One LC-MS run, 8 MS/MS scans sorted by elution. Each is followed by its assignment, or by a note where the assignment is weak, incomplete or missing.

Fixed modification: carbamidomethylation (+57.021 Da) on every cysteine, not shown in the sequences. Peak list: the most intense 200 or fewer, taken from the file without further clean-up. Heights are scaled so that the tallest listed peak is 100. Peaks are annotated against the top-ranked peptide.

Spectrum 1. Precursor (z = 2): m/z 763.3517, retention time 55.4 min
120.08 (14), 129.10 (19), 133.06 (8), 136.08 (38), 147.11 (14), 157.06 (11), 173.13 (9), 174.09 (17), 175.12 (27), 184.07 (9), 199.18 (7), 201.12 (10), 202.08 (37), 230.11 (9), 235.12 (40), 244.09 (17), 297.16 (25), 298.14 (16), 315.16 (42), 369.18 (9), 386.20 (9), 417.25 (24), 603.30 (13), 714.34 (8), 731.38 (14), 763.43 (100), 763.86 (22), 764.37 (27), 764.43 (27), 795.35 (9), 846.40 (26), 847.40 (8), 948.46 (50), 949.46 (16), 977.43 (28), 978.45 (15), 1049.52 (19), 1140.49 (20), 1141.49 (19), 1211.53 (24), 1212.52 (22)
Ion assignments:
- y1 +K, 147.11
- y4 +GNV, 417.25
- y6 +AN(deam), 603.30
- y7 +Q, 731.38
- y8 +D, 846.40
- y9 +M, 977.43
- y10 +Y, 1140.49
- y11 +A, 1211.53
- b2 +NS, 202.08
- b3 +I, 315.16
- b4 +A, 386.20
- y1-H2O, 129.10
- y7-NH3, 714.34
- b2-H2O, 184.07
- b3-H2O, 297.16
- b3-NH3, 298.14
- b4-NH3, 369.18
- a2, 174.09
- internal-SI-CO, 173.13
- internal-SI, 201.12
- internal-DQ, 244.09
- imm. Y, 136.08
- y8 13C, 847.40
- y10 13C, 1141.49
Sequence: NSIAYMDQAN(deam)GNVK
Assignment confidence: firm
Organism: Rattus norvegicus | Neutral mass: 1524.689 Da | Residues the ladder does not order: N1-S2, A9-N10, G11-V13

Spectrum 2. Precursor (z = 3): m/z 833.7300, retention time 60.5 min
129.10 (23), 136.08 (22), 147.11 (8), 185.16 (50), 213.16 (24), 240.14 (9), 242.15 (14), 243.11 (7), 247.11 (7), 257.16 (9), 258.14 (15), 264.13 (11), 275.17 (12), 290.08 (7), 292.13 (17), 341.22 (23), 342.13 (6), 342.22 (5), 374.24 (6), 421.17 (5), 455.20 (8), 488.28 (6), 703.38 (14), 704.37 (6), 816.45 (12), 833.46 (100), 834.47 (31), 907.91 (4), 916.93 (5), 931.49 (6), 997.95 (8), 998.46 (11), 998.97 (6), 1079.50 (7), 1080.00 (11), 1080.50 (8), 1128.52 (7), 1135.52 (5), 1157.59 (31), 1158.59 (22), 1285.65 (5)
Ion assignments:
- y1 +K, 147.11
- y2 +Q, 275.17
- y3 +V, 374.24
- y4 +N, 488.28
- y7 +GSA, 703.38
- y8 +L, 816.45
- y9 +D, 931.49
- y11 +PE, 1157.59
- y12 +K, 1285.65
- y17++, 997.95
- y18++ +Y, 1079.50
- b2 +VL, 213.16
- b3 +Q, 341.22
- y1-H2O, 129.10
- y2-H2O, 257.16
- y2-NH3, 258.14
- y16-NH3++, 907.91
- a2, 185.16
- internal-LQ, 242.15
- internal-QY-CO, 264.13
- internal-EC, 290.08
- internal-QY, 292.13
- internal-YQE, 421.17
- imm. Y, 136.08
- b3 13C, 342.22
- y17++ 13C, 998.46
- y18++ 13C, 1080.00
- y18++ 13C2, 1080.50
- y11 13C, 1158.59
Sequence: VLQYYQECEKPEDLGSANVQK via the M+1 peak
Assignment confidence: fair
Also possible: VLQYYQ(deam)ECEKPEDLGSANVQK (speculative)
Deamidation and a 13C precursor both add about 1 Da.
Neutral mass: 2498.168 Da (M+1 peak)

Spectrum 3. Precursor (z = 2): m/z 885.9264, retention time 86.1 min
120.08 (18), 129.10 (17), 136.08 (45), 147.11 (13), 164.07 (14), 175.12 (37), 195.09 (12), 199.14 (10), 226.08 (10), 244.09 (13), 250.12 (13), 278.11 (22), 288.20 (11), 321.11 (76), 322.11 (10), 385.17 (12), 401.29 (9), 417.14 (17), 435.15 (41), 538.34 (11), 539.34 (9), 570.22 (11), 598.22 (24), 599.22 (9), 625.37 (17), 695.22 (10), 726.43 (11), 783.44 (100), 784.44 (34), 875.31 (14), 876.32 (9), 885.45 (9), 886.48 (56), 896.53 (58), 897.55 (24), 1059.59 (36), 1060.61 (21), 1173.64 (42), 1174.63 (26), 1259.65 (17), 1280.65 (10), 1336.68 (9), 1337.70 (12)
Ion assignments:
- y1 +R, 175.12
- y2 +L, 288.20
- y3 +L, 401.29
- y4 +H, 538.34
- y5 +S, 625.37
- y6 +T, 726.43
- y7 +G, 783.44
- y8 +L, 896.53
- y9 +Y, 1059.59
- y10 +N, 1173.64
- y11 +Y, 1336.68
- b2 +(fo)-YE, 321.11
- b3 +N, 435.15
- b4 +Y, 598.22
- b6 +NY, 875.31
- b3-H2O, 417.14
- b5-NH3, 695.22
- a1, 164.07
- a4, 570.22
- internal-EN, 244.09
- internal-NY, 278.11
- imm. Y, 136.08
- b2 13C, 322.11
- b4 13C, 599.22
- y7 13C, 784.44
- b6 13C, 876.32
- y10 13C, 1174.63
Sequence: (fo)-YENYNYLGTSHLLR
Assignment confidence: good
Organism: Rattus norvegicus | Neutral mass: 1769.838 Da | Residues the ladder does not order: Y1-E2

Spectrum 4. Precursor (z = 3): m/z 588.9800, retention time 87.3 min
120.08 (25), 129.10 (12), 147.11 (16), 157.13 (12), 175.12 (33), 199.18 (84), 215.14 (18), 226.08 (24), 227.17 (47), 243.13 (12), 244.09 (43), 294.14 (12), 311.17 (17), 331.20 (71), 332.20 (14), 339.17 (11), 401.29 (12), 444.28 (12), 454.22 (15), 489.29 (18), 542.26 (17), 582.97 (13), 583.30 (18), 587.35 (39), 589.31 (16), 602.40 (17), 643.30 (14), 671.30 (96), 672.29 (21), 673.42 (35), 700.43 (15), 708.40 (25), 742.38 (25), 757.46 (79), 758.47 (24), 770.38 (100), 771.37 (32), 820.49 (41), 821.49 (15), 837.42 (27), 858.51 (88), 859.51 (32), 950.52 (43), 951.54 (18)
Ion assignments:
- y1 +R, 175.12
- y3 +LL, 401.29
- y5 +GE, 587.35
- y6 +L, 700.43
- y7 +G, 757.46
- y8 +T, 858.51
- b4, 542.26
- b5 +E, 671.30
- b6 +V, 770.38
- b7++ +H, 454.22
- y9-H2O++, 489.29
- a6, 742.38
- precursor-H2O+++, 582.97
- precursor-NH3+++, 583.30
- internal-LL-CO, 199.18
- internal-EL-CO, 215.14
- internal-LL, 227.17
- internal-EL, 243.13
- y7 13C, 758.47
- y8 13C, 859.51
Sequence: (fo)-LRDEEVHTGLGELLR
Assignment confidence: fair
Neutral mass: 1763.918 Da

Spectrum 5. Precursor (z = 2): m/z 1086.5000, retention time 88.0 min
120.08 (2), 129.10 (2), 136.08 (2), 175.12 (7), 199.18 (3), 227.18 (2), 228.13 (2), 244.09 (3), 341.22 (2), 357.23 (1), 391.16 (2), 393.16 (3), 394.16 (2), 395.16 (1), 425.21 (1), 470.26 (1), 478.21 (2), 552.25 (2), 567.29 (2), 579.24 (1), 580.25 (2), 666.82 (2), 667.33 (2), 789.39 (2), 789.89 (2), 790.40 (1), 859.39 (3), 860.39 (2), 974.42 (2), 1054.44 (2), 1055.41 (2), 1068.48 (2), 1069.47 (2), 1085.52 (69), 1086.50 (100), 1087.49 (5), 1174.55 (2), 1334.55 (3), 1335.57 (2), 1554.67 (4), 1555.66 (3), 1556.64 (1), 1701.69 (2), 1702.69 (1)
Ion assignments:
- y1 +R, 175.12
- y3 +YS, 425.21
- y5 +AA, 567.29
- y7 +YE, 859.39
- y8 +D, 974.42
- y10 +SL, 1174.55
- y11 +C, 1334.55
- y13 +GY, 1554.67
- y14 +F, 1701.69
- b2 +LI, 227.18
- b3 +N, 341.22
- b4 +E, 470.26
- a2, 199.18
- internal-IN, 228.13
- internal-NE, 244.09
- internal-NEF, 391.16
- imm. F, 120.08
- imm. Y, 136.08
- y7 13C, 860.39
- y13 13C, 1555.66
- y14 13C, 1702.69
Sequence: LINEFGYCSLDYEAAYSR via the M+1 peak
Assignment confidence: firm
Organism: Rattus norvegicus | Neutral mass: 2170.985 Da (M+1 peak) | Residues the ladder does not order: G6-Y7, S9-L10, Y12-E13, Y16-S17

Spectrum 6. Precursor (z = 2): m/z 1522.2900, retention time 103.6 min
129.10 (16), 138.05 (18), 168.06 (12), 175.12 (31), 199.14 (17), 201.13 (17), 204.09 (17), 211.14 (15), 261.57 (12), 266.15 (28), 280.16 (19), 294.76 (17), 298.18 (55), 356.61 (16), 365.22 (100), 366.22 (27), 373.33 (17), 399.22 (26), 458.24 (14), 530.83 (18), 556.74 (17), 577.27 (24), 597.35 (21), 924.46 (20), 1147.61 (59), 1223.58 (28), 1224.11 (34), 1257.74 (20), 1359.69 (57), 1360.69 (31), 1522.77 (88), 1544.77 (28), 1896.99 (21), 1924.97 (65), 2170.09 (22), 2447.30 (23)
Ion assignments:
- y1 +R, 175.12
- y4 +SWE, 577.27
- y10, 1147.61
- y12 +PD, 1359.69
- y14 +AN, 1544.77
- y22++, 1224.11
- b2 +VV, 199.14
- internal-VTP-H2O, 280.16
- internal-VTP, 298.18
- internal-TPLS, 399.22
- y12 13C, 1360.69
Sequence: VVTPLSPPTN(deam)LHLEANPDTGVLTVSWER
Assignment confidence: tentative
Also possible: VVTPLSPPTNLHLEAN(deam)PDTGVLTVSWER (speculative)
Too few site-determining ions to place the modification firmly.
Neutral mass: 3042.565 Da

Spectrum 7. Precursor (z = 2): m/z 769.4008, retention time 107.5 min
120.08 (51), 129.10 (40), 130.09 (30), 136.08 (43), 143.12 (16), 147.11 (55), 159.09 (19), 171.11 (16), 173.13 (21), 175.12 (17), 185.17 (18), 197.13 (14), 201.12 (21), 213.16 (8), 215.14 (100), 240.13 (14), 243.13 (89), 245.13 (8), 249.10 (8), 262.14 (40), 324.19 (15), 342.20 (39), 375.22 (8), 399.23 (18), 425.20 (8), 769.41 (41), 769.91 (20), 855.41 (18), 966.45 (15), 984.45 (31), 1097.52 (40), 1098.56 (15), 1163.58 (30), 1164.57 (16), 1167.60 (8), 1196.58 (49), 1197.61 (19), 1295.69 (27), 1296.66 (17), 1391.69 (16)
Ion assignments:
- y1 +K, 147.11
- y2 +D, 262.14
- y3 +I, 375.22
- y7, 855.41
- y8 +E, 984.45
- y9 +L, 1097.52
- y10 +V, 1196.58
- y11 +V, 1295.69
- b2 +EI, 243.13
- b3 +V, 342.20
- b10, 1163.58
- b12 +ID, 1391.69
- y1-H2O, 129.10
- y1-NH3, 130.09
- y8-H2O, 966.45
- b3-H2O, 324.19
- a2, 215.14
- precursor++, 769.41
- internal-IV-CO, 185.17
- internal-IV, 213.16
- precursor++ 13C, 769.91
- b10 13C, 1164.57
Sequence: EIVVLETLEDIDK plus a sodium ion in place of a proton (+21.982 Da), site not determined
Assignment confidence: good
Organism: Rattus norvegicus | Neutral mass: 1536.787 Da

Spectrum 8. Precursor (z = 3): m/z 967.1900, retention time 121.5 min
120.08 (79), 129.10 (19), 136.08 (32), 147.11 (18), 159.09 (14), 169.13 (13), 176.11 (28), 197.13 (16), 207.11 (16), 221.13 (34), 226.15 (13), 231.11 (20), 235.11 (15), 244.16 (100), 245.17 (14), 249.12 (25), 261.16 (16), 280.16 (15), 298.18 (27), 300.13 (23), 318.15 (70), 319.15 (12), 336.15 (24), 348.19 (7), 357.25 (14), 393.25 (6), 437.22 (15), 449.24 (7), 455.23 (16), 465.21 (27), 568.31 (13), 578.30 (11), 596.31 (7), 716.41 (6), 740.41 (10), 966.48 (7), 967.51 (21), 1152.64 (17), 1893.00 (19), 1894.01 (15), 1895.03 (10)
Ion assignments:
- y1 +K, 147.11
- y2 +P, 244.16
- y3 +I, 357.25
- y6 +GYY, 740.41
- y17, 1893.00
- b2 +FT, 249.12
- b3 +S, 336.15
- b5 +FL, 596.31
- y1-H2O, 129.10
- y2-H2O, 226.15
- b2-H2O, 231.11
- b3-H2O, 318.15
- b4-H2O, 465.21
- b5-H2O, 578.30
- a2, 221.13
- a5, 568.31
- internal-PV-CO, 169.13
- internal-PV, 197.13
- internal-SF-CO, 207.11
- internal-SF, 235.11
- internal-FL, 261.16
- internal-PVT-H2O, 280.16
- internal-PVT, 298.18
- internal-TSFL, 449.24
- imm. F, 120.08
- imm. Y, 136.08
- y2 13C, 245.17
- b3-H2O 13C, 319.15
- y17 13C, 1894.01
- y17 13C2, 1895.03
Sequence: FTSFLPVTLPHATTANTFVLGYYIPK via the M+1 peak
Assignment confidence: good
Neutral mass: 2898.548 Da (M+1 peak) | Residues the ladder does not order: F1-T2, F4-L5, P6-L9, P10-L20, G21-Y23

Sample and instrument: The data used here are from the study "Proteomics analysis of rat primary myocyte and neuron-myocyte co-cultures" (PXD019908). Species: Rattus norvegicus. The peptides result from digestion with trypsin. Instrument for these spectra: Q Exactive.